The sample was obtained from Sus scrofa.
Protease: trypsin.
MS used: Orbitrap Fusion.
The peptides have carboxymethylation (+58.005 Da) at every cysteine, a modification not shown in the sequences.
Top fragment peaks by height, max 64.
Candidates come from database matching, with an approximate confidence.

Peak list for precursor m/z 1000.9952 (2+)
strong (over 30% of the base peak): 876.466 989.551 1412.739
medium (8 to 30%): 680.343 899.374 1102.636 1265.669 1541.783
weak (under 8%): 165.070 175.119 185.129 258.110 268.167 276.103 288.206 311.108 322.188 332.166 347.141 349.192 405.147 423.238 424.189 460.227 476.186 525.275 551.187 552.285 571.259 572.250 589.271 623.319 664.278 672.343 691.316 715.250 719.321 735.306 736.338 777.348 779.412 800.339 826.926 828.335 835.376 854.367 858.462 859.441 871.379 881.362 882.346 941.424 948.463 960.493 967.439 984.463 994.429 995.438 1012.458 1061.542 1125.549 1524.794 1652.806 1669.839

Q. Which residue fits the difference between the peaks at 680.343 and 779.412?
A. With a residue mass of 99.068, valine (V) matches the gap of 99.069.

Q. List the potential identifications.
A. {"LAM(ox)QEFM(diox)ILPVGAETFR": 0.90}

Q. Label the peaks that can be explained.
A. 175.119 -> y1 | 185.129 -> b2 | 258.110 -> int. QE | 268.167 -> b3-CH4SO | 276.103 -> int. M(ox)Q | 311.108 -> int. FM(diox) | 322.188 -> y2 | 332.166 -> b3 | 347.141 -> int. AM(ox)Q | 405.147 -> int. M(ox)QE | 423.238 -> y3 | 460.227 -> b4 | 476.186 -> int. AM(ox)QE | 525.275 -> b5-CH4SO | 552.285 -> y4 | 571.259 -> b5-H2O | 572.250 -> b5-NH3 | 589.271 -> b5 | 623.319 -> y5 | 672.343 -> b6-CH4SO | 680.343 -> y6 | 736.338 -> b6 | 779.412 -> y7 | 835.376 -> b7-CH4SO | 858.462 -> y8-H2O | 859.441 -> y8-NH3 | 871.379 -> a7 | 876.466 -> y8 | 881.362 -> b7-H2O | 882.346 -> b7-NH3 | 899.374 -> b7 | 948.463 -> b8-CH4SO | 984.463 -> a8 | 989.551 -> y9 | 995.438 -> b8-NH3 | 1012.458 -> b8 | 1061.542 -> b9-CH4SO | 1102.636 -> y10 | 1125.549 -> b9 | 1265.669 -> y11 | 1412.739 -> y12 | 1541.783 -> y13 | 1652.806 -> y14-NH3 | 1669.839 -> y14

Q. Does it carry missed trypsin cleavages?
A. No missed cleavages.

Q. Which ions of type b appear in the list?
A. b2, b3, b4, b5, b6, b7, b8 and b9.

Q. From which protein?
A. phosphopyruvate hydratase (A0A4X1W8R1), residues 318 to 334; number of other genes with the same peptide: 3.

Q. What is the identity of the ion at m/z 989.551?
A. The peak at m/z 989.551 belongs to y9, i.e. the last 9 residues (LPVGAETFR), charge 1+.